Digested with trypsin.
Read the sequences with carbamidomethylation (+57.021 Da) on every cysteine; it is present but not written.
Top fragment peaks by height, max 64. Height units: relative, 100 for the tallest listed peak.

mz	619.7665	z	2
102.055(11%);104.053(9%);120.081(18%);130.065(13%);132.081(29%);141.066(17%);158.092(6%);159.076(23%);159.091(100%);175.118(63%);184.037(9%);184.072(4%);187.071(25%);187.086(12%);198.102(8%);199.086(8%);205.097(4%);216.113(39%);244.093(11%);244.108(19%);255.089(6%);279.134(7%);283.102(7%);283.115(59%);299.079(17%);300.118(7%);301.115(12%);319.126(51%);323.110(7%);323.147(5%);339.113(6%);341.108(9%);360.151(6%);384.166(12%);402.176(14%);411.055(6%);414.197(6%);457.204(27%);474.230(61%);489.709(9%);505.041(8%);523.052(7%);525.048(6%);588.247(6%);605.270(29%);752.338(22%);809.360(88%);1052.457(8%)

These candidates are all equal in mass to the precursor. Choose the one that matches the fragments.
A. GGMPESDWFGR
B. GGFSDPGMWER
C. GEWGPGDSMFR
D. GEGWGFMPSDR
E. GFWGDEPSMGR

Candidate D: GEGWGFMPSDR. The number of matched b and y ions is 1 for A, 1 for B, 4 for C, 8 for D and 2 for E.

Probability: 99%
Identified fragments:
immonium E	102.06
immonium M	104.05
immonium F	120.08
y1-NH3	158.09
a2	159.08
immonium W	159.09
y1	175.12
b2	187.07
int GF	205.10
int GW-CO	216.11
b3	244.09
int GW	244.11
int PSD	300.12
y3-NH3	360.15
y4-NH3	457.20
y4	474.23
y8-NH3++	489.71
y5-NH3	588.25
y5	605.27
y6	752.34
y7	809.36
y9	1052.46